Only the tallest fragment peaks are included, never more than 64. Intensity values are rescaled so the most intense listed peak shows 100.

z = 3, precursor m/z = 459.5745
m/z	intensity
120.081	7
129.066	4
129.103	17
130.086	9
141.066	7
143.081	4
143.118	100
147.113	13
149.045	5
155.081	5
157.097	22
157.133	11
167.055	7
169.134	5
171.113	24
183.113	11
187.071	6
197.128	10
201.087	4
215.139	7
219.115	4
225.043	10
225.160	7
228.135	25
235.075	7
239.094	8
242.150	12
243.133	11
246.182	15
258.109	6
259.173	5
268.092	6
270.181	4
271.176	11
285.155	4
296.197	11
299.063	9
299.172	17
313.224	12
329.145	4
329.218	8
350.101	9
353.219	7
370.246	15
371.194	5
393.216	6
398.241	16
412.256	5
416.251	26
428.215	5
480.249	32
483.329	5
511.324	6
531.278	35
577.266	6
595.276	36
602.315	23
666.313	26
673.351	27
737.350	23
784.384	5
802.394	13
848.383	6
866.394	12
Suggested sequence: GLVGAIEAADSM[Oxidation]VK
P(correct): 99%
PTMs: oxidation on M12; Calculated monoisotopic mass: 1375.7017 Da; Precursor mass error: -0.0 ppm; Intensity explained: 76%
Ions assigned:
147.113  y1
246.182  y2
393.216  y3
480.249  y4
595.276  y5
666.313  y6
737.350  y7
866.394  y8
171.113  b2
270.181  b3
398.241  b5
511.324  b6
129.103  y1-18
130.086  y1-17
329.218  y3-64
416.251  y4-64
531.278  y5-64
577.266  y5-18
602.315  y6-64
673.351  y7-64
802.394  y8-64
848.383  y8-18
143.118  a2
370.246  a5
483.329  a6
129.066  GA internal
143.081  AA internal
157.097  VG internal
187.071  AD internal
201.087  EA internal
215.139  IE-28 internal
228.135  VGA internal
235.075  SM[Oxidation] internal
242.150  GAI internal
243.133  IE internal
258.109  AAD internal
350.101  DSM[Oxidation] internal
371.194  GAIE internal

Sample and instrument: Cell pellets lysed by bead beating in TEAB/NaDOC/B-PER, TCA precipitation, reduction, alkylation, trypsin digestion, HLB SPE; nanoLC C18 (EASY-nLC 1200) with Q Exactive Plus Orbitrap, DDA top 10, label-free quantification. The sample: organism: Clostridium kluyveri-dominated enrichment culture; material: cell pellet; medium: mineral medium. Digested with trypsin. Method used for fragmentation: HCD.